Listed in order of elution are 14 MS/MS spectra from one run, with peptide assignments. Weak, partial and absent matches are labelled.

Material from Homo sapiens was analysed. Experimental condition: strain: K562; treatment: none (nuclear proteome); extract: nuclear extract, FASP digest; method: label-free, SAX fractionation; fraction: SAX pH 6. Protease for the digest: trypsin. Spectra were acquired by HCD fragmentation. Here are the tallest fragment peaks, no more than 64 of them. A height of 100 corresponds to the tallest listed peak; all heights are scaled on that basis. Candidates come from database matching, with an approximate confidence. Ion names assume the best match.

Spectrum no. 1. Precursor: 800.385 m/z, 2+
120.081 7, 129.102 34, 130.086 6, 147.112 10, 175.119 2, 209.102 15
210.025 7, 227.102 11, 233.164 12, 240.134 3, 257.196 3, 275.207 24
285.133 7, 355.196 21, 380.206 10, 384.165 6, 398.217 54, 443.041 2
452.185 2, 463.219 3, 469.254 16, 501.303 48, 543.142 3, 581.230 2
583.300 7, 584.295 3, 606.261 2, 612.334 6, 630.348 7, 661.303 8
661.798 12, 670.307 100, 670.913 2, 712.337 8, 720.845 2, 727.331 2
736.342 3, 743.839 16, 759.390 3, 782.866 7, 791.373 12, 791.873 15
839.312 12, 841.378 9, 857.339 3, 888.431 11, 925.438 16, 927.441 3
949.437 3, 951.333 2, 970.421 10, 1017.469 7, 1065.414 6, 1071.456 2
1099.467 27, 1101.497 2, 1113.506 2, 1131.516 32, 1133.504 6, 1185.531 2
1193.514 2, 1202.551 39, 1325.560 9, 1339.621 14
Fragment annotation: y1+ +K 147.11; y2+ +K 275.21; y4+ +PE 501.30; y5+ +E 630.35; y6+ +E 759.39; y7+ +E 888.43; y8+ +E 1017.47; y9+ +N 1131.52; y10+ +A 1202.55; y11+ +H 1339.62; y11++ 670.31; y12++ +F 743.84; b3+ +LFH 398.22; b4+ +A 469.25; b5+ +N 583.30; b6+ +E 712.34; b7+ +E 841.38; b8+ +E 970.42; b9+ +E 1099.47; b11+ +PE 1325.56; b12++ +K 727.33; y1-H2O+ 129.10; y1-NH3+ 130.09; y2-H2O+ 257.20; y5-H2O+ 612.33; y9-H2O+ 1113.51; y10-NH3+ 1185.53; y11-H2O++ 661.30; y11-NH3++ 661.80; b3-H2O+ 380.21; a2+ 233.16; precursor-H2O++ 791.37; precursor-NH3++ 791.87; int(HA) 209.10; int(EP) 227.10; int(FH) 285.13; int(PEK) 355.20; int(HANE) 452.19; F immonium 120.08
ID: LFHANEEEEPEKK - confident, 99%
Intensity explained: 86%

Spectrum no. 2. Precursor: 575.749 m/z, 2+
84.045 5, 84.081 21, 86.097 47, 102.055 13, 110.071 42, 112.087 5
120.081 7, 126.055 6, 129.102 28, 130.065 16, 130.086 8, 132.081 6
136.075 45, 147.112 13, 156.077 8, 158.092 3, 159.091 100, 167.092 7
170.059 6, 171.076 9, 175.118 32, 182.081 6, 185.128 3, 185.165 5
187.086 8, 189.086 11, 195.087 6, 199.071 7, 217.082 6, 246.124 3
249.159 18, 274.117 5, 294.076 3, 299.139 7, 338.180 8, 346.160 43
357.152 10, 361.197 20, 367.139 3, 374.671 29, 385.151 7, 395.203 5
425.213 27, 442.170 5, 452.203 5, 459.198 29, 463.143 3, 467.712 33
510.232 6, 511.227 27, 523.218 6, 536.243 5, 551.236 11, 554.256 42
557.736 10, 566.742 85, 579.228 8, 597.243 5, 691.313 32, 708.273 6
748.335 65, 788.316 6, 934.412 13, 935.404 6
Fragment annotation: y1+ +R 175.12; y2+ +Y 338.18; y3+ +S 425.21; y4+ +E 554.26; y5+ +H 691.31; y5++ 346.16; y6+ +G 748.34; y6++ 374.67; y7+ +W 934.41; y7++ 467.71; y8++ +S 511.23; b2+ +ES 217.08; b5+ +WGH 597.24; y1-NH3+ 158.09; y4-H2O+ 536.24; y7-NH3++ 459.20; b2-H2O+ 199.07; b3-H2O+ 385.15; b4-H2O+ 442.17; b5-H2O+ 579.23; b6-H2O+ 708.27; a1+ 102.06; a2+ 189.09; precursor-H2O++ 566.74; int(GH-CO) 167.09; int(GH) 195.09; int(SW-CO) 246.12; int(SW) 274.12; E-H2O immonium 84.05; H immonium 110.07; R-NH3 immonium 112.09; Y immonium 136.08; W immonium 159.09
ID: ESWGHESYR - confident, 99%
Intensity explained: 71%

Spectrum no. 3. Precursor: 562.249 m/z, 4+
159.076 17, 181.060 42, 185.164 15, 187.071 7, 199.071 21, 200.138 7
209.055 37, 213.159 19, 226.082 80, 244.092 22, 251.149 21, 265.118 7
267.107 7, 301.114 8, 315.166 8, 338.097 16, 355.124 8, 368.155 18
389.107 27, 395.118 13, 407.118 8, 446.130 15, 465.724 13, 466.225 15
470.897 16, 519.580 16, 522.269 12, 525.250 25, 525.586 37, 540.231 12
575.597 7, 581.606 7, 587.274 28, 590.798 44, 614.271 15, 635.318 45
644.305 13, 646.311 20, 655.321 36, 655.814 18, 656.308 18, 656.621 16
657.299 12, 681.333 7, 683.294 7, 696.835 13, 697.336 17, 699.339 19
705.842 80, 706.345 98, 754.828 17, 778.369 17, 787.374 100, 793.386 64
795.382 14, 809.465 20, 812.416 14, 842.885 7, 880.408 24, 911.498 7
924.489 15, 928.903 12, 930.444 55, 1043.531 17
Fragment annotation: y5+ 635.32; y7+ +SA 793.39; y8+ +H 930.44; y8++ 465.72; y9+ +L 1043.53; y9++ 522.27; y10++ +H 590.80; y11++ +E 655.32; y12++ +T 705.84; y12+++ 470.90; y13++ +Y 787.37; y13+++ 525.25; y15++ +GE 880.41; y15+++ 587.27; b2+ +EN 244.09; y11-H2O++ 646.31; y12-H2O++ 696.84; y12-NH3++ 697.34; y13-H2O++ 778.37; y14-H2O++ 842.89; y16-NH3++ 928.90; b2-H2O+ 226.08; b3-H2O+ 355.12; int(SA) 159.08; int(GE) 187.07; int(HL) 251.15; int(YT) 265.12; int(EH) 267.11; int(ENG) 301.11; int(TEH) 368.16; y8++ iso1 466.23; y13+++ iso1 525.59; y12++ iso1 706.35
ID: ENENGEYTEHLHSASC[+57.0215]QIK - leaning, 80%

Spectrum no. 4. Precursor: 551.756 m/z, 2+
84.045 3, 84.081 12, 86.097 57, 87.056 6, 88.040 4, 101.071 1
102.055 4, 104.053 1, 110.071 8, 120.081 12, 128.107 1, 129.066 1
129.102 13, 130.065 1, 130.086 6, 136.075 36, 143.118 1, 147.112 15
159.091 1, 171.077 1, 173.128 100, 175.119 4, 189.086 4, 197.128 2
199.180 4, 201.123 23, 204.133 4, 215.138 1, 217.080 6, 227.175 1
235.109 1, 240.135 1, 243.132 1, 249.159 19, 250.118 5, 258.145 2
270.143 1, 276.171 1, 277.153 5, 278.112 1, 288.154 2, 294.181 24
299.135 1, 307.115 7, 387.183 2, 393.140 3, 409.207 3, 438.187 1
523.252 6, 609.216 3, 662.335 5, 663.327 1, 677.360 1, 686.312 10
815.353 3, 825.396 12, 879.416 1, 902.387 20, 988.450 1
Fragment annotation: y1+ +K 147.11; y2+ +F 294.18; y3+ +N[+0.9840] 409.21; y4+ +N 523.25; y5+ +Y 686.31; y6+ +E 815.35; y7+ +S 902.39; b2+ +SL 201.12; b3+ +S 288.15; y1-H2O+ 129.10; y1-NH3+ 130.09; y2-H2O+ 276.17; y2-NH3+ 277.15; b3-H2O+ 270.14; a2+ 173.13; int(SE-CO) 189.09; int(SE) 217.08; int(YN-CO) 250.12; int(YN) 278.11; int(YNN[+0.9840]) 393.14; E-H2O immonium 84.05; K-NH3 immonium 84.08; L/I immonium 86.10; N immonium 87.06; E immonium 102.06; F immonium 120.08; Y immonium 136.08
ID: SLSEYNN[+0.9840]FK - confident, 98%
Intensity explained: 79%

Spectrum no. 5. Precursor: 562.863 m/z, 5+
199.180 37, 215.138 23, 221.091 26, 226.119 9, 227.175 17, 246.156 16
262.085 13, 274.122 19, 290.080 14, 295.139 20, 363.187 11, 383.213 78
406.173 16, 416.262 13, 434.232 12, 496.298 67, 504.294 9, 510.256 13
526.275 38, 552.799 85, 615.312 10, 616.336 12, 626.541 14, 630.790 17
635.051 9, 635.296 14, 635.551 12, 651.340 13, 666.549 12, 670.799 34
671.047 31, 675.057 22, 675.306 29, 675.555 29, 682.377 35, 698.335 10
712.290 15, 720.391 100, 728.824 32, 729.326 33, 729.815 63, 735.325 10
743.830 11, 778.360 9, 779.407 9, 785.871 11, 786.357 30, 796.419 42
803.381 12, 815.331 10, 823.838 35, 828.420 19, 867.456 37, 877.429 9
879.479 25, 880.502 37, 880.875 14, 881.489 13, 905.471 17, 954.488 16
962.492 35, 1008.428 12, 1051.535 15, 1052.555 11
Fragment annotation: y2+ +AR 246.16; y3+ +H 383.21; y4+ +L 496.30; y5+ +W 682.38; y6+ +N 796.42; y7+ +A 867.46; y7++ 434.23; y8+ +S 954.49; y9+ +P 1051.54; y9++ 526.28; y21+++ 803.38; b2+ +IC[+57.0215] 274.12
ID: IC[+57.0215]EGSEDKERPDQTNPSANWLHAR - fairly confident, 90%
Intensity explained: 25%

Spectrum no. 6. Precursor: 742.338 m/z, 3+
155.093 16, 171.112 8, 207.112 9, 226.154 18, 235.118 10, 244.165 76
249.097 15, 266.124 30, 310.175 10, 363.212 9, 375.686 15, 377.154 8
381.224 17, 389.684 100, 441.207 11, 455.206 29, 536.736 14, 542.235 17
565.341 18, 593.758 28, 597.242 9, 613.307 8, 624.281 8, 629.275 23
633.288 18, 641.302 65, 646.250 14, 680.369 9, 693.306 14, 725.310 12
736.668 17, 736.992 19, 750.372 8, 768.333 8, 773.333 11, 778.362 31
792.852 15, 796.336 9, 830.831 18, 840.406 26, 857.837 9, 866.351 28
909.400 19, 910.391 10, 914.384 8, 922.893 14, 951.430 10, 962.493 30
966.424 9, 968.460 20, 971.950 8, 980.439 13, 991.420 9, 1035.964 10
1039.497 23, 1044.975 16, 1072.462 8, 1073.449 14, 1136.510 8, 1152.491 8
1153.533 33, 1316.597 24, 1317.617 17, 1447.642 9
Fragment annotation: y2+ +PK 244.17; y3+ +H 381.22; y5+ +AL 565.34; y6+ +D 680.37; y7+ +C[+57.0215] 840.41; y8+ +Q 968.46; y9+ +A 1039.50; y10+ +N 1153.53; y11+ +Y 1316.60; y12+ +M 1447.64; y13++ +H 792.85; y16++ +EFV 980.44; b2+ +HQ 266.12; b4+ +EF 542.24; b5+ +V 641.30; b6+ +H 778.36; b6++ 389.68; b7+ +M 909.40; b7++ 455.21; b8+ +Y 1072.46; b8++ 536.74; b9++ +N 593.76; b10++ +A 629.28; b11++ +Q 693.31; b13++ +C[+57.0215]D 830.83; b14++ +A 866.35; b15++ +L 922.89; b16++ +H 991.42; y2-H2O+ 226.15; y3-H2O+ 363.21; y8-NH3+ 951.43; y10-NH3+ 1136.51; y17-NH3++ 1035.96; b2-NH3+ 249.10; b3-H2O+ 377.15; b5-NH3+ 624.28; b14-NH3++ 857.84; b15-NH3++ 914.38; a5+ 613.31; precursor-NH3+++ 736.67; int(HP) 235.12
ID: HQEFVHMYNAQC[+57.0215]DALHPK - confident, 99%
Intensity explained: 75%

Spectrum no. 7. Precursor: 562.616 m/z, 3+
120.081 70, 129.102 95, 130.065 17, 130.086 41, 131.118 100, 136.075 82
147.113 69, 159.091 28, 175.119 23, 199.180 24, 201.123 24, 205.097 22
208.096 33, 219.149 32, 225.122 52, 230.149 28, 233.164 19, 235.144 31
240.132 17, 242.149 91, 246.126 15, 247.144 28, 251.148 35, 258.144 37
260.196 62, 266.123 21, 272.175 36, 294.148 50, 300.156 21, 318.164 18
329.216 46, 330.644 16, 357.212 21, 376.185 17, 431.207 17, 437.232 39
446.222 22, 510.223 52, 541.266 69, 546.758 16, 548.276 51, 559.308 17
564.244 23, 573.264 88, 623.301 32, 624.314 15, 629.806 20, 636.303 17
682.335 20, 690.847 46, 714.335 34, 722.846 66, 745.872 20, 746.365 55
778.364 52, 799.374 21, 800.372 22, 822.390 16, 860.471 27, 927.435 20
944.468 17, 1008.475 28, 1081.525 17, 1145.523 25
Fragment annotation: y1+ +K 147.11; y2+ +M[+15.9949] 294.15; y4+ +SE 510.22; y5+ +L 623.30; y9+ 1145.52; y9++ 573.26; y10++ +L 629.81; y11++ +W 722.85; b2+ +LQ 242.15; y1-H2O+ 129.10; y1-NH3+ 130.09; y2-CH4SO+ 230.15; y4-CH4SO+ 446.22; y5-CH4SO+ 559.31; y8-CH4SO+ 944.47; y9-CH4SO+ 1081.53; y9-CH4SO++ 541.27; y11-CH4SO++ 690.85; y11-NH3++ 714.34; y12-NH3++ 778.36; b2-NH3+ 225.12; int(WLH) 437.23; W immonium 159.09
ID: LQWLHQQELSEM[+15.9949]K - confident, 99%
Intensity explained: 46%

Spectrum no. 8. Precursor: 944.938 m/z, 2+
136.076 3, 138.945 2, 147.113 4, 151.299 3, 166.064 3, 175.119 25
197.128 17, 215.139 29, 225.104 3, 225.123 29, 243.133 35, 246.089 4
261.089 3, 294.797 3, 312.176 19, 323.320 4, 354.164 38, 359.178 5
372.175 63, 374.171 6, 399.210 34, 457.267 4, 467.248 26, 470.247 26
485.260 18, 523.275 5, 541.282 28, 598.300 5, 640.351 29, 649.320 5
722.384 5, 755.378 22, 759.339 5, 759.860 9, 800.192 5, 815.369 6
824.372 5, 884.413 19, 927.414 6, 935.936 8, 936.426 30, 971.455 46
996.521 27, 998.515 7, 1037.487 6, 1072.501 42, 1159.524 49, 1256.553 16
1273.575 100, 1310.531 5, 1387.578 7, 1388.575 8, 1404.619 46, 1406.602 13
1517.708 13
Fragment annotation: y1+ +R 175.12; y2+ +H 312.18; y3+ +S 399.21; y4+ +A 470.25; y5+ +A 541.28; y6+ +V 640.35; y7+ +D 755.38; y8+ +E 884.41; y9+ +S 971.46; y10+ +T 1072.50; y11+ +S 1159.52; y12+ +N 1273.58; y13+ +M 1404.62; y14+ +L 1517.71; b2+ +EL 243.13; b3+ +E 372.18; b4+ +L 485.26; y5-H2O+ 523.28; y12-NH3+ 1256.55; y13-NH3+ 1387.58; y15-NH3++ 815.37; b2-H2O+ 225.12; b3-H2O+ 354.16; b4-H2O+ 467.25; a2+ 215.14; a4+ 457.27; precursor-H2O++ 935.94; precursor-NH3++ 936.43; int(MN) 246.09; int(ELM) 374.17; y13-NH3+ iso1 1388.58
ID: ELELMNSTSEDVAASHR - confident, 99%
Intensity explained: 85%

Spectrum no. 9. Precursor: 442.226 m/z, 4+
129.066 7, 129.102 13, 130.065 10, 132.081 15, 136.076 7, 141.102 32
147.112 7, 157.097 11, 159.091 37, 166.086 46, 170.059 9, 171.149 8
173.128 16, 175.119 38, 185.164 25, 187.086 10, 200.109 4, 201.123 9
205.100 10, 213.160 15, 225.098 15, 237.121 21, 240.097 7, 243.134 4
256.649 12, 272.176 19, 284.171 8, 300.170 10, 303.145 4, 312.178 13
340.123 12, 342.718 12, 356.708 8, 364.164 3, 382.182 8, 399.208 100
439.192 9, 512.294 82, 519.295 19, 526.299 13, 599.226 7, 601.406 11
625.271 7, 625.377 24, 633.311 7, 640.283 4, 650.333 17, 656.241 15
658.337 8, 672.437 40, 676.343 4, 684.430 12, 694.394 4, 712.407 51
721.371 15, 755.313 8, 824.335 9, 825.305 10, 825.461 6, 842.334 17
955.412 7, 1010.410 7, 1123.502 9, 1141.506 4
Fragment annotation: y1+ +R 175.12; y2+ +H 312.18; y3+ +S 399.21; y3++ 200.11; y4+ +L 512.29; y4++ 256.65; y5+ +L 625.38; y6+ +S 712.41; y6++ 356.71; y12++ 676.34; b2+ +LW 300.17; b8+ 955.41; b10+ +VS 1141.51; y3-NH3+ 382.18; y6-H2O+ 694.39; b10-H2O+ 1123.50; a2+ 272.18; int(GV-CO) 129.10; int(GV) 157.10; int(SL-CO) 173.13; int(SL) 201.12; int(SH) 225.10; int(DSH) 340.12; int(DSHV) 439.19; W immonium 159.09
ID: LWDSHVC[+57.0215]GVSLLSHR - confident, 99%
Intensity explained: 51%

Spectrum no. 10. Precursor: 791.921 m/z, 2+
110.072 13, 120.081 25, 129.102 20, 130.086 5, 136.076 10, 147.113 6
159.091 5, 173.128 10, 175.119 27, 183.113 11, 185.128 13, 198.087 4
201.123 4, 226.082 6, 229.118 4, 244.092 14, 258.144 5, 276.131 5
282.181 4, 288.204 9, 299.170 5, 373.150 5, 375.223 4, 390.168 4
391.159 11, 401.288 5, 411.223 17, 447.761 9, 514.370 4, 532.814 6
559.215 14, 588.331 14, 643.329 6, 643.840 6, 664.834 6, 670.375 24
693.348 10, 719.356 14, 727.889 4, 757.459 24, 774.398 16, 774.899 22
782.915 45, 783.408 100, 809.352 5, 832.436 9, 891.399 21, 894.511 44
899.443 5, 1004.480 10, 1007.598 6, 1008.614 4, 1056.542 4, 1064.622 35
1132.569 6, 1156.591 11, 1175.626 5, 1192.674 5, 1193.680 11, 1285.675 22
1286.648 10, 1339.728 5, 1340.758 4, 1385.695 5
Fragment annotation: y1+ +R 175.12; y2+ +L 288.20; y3+ +L 401.29; y4+ +L 514.37; y6+ +NE 757.46; y7+ +H 894.51; y7++ 447.76; y8+ +L 1007.60; y9+ +G 1064.62; y9++ 532.81; y10+ +Q 1192.67; y11+ +F 1339.73; y11++ 670.38; y12++ +D 727.89; b2+ +QD 244.09; b3+ +F 391.16; y10-NH3++ 588.33; b2-H2O+ 226.08; b3-H2O+ 373.15; b5-NH3+ 559.22; b7-NH3+ 809.35; precursor-H2O++ 782.92; precursor-NH3++ 783.41; int(FQ) 276.13; int(QGL) 299.17; H immonium 110.07; F immonium 120.08
ID: QDFQGLHNELLLR - confident, 99%
Intensity explained: 59%

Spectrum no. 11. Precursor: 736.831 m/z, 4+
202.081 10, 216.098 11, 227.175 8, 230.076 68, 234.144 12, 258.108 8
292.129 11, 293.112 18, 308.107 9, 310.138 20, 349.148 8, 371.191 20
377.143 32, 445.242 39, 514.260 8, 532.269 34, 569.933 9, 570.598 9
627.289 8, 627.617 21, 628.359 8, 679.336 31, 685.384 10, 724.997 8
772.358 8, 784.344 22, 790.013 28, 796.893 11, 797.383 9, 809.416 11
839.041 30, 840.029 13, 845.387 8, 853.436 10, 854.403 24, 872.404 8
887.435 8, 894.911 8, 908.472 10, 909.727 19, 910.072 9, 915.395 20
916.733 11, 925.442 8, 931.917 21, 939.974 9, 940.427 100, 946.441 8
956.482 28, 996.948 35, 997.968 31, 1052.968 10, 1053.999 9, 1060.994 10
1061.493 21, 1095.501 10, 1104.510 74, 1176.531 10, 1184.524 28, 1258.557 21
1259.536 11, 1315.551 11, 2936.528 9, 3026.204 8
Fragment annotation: y2+ +SK 234.14; y4+ +PN 445.24; y5+ +S 532.27; y6+ +F 679.34; y13++ 796.89; y14++ +D 854.40; y14+++ 569.93; y16++ +GD 940.43; y16+++ 627.29; y17++ +I 996.95; y18++ +Q 1060.99; y19++ +S 1104.51; y20++ +C[+57.0215] 1184.52; y20+++ 790.01; y21+++ +F 839.04; y22++ +N[+0.9840] 1315.55; y23+++ +N 915.40; y5-H2O+ 514.26; y14-H2O++ 845.39; y16-NH3++ 931.92; y19-H2O++ 1095.50; b16-NH3++ 894.91; int(NS) 202.08; int(SQ) 216.10; int(NN[+0.9840]) 230.08; int(FC[+57.0215]) 308.11; int(NN[+0.9840]F) 377.14; y18++ iso1 1061.49
ID: SLNN[+0.9840]FC[+57.0215]SQIGDDRPISYC[+57.0215]HFSPNSK - tentative, 50% or SLN[+0.9840]NFC[+57.0215]SQIGDDRPISYC[+57.0215]HFSPNSK - tentative, 45%
Same sequence; the site is what is uncertain.

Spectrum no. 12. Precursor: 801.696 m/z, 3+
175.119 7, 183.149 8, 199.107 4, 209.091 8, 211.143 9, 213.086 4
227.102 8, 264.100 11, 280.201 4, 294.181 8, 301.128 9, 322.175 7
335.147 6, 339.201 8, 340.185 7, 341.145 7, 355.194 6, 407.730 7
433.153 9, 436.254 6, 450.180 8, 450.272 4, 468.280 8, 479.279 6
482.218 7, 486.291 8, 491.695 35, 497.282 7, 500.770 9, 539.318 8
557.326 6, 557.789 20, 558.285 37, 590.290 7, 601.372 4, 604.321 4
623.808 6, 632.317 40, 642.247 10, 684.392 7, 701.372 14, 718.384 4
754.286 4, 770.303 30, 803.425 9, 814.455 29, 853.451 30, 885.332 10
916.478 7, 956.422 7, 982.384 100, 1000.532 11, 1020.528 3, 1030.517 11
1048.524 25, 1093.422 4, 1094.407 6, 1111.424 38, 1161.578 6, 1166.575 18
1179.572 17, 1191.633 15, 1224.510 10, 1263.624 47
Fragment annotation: y1+ +R 175.12; y2+ +C[+57.0215] 335.15; y3+ +F 482.22; y4+ +C[+57.0215] 642.25; y5+ +Q 770.30; y6+ +D 885.33; y7+ +P 982.38; y7++ 491.70; y8+ +E 1111.42; y9+ +I 1224.51; b2+ +LP 211.14; b7+ 684.39; b10+ +YSN 1048.52; b11+ +M 1179.57; y8-H2O+ 1093.42; y8-NH3+ 1094.41; b9-H2O+ 916.48; b10-H2O+ 1030.52; a2+ 183.15; a10+ 1020.53; int(EP-CO) 199.11; int(EP-H2O) 209.09; int(PD) 213.09; int(EP) 227.10; int(IEP-H2O) 322.18; int(IEP) 340.19; int(PDQ) 341.15
ID: LPLSSVSYSNMIEPDQC[+57.0215]FC[+57.0215]R - confident, 99%
Intensity explained: 47%

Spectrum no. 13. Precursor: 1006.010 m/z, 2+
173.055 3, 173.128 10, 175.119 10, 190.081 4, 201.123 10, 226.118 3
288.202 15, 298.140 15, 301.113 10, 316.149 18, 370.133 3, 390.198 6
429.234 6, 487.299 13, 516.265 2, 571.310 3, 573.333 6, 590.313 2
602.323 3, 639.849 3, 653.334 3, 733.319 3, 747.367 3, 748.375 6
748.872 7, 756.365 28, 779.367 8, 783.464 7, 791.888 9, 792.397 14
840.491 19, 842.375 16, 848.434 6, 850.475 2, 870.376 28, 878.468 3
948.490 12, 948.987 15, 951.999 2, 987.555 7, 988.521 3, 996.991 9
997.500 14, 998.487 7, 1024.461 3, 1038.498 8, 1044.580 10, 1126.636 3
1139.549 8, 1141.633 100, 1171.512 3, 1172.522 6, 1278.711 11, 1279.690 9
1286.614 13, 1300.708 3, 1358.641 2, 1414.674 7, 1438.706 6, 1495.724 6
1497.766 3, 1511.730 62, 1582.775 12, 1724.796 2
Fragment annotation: y1+ +R 175.12; y2+ +L 288.20; y5+ +GVE 573.33; y7+ +PL 783.46; y8+ +G 840.49; y9+ +F 987.56; y10+ +G 1044.58; y11+ +P 1141.63; y12++ +H 639.85; y14++ +GC[+57.0215] 748.38; y15+ +S 1582.78; y15++ 791.89; y16++ +L 848.43; y18++ +SL 948.49; b3+ +DSL 316.15; b4+ +L 429.23; b5+ +S 516.27; b7+ +GC[+57.0215] 733.32; b8+ +H 870.38; b11+ +PGF 1171.51; b3-H2O+ 298.14; a8+ 842.38; precursor-H2O++ 996.99; precursor-NH3++ 997.50; int(SL-CO) 173.13; int(SL) 201.12; y14++ iso1 748.87; y15++ iso1 792.40; y18++ iso1 948.99
ID: DSLLSGC[+57.0215]HPGFGPLGVELR - confident, 99%
Intensity explained: 60%

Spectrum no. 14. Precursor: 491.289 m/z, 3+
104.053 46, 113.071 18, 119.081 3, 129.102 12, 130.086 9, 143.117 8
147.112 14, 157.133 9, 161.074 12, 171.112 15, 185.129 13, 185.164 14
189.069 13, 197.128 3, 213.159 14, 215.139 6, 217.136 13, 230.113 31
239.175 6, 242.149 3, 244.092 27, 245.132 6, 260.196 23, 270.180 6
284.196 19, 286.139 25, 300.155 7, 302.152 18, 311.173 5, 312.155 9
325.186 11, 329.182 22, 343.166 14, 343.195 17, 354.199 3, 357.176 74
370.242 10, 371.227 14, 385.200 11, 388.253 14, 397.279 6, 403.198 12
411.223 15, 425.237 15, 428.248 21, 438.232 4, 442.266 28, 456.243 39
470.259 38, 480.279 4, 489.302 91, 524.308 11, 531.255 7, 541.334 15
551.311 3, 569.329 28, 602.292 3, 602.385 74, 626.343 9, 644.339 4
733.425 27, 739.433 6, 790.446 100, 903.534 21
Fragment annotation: y1+ +K 147.11; y2+ +L 260.20; y3+ +Q 388.25; y4+ +T 489.30; y5+ +I 602.39; y6+ +M 733.43; y7+ +G 790.45; y8+ +L 903.53; b2+ +IG 171.11; b3+ +D 286.14; b4+ +A 357.18; b5+ +I 470.26; b6+ +V 569.33; b8+ +LG 739.43; y1-H2O+ 129.10; y1-NH3+ 130.09; y3-H2O+ 370.24; y3-NH3+ 371.23; b6-H2O+ 551.31; a2+ 143.12; a4+ 329.18; a5+ 442.27; a6+ 541.33; int(AI-CO) 157.13; int(GM-CO) 161.07; int(AI) 185.13; int(IV-CO) 185.16; int(GM) 189.07; int(IT-H2O) 197.13; int(IV) 213.16; int(IT) 215.14; int(MI-CO) 217.14; int(TQ) 230.11; int(QL) 242.15; int(GDA) 244.09; int(MI) 245.13; int(VLG) 270.18; int(AIV) 284.20; int(DAI) 300.16; int(LGM) 302.15; int(ITQ-H2O) 325.19; int(ITQ) 343.20; int(AIVL) 397.28; int(GMIT) 403.20; M immonium 104.05
ID: IGDAIVLGMITQLK - confident, 99%
Intensity explained: 83%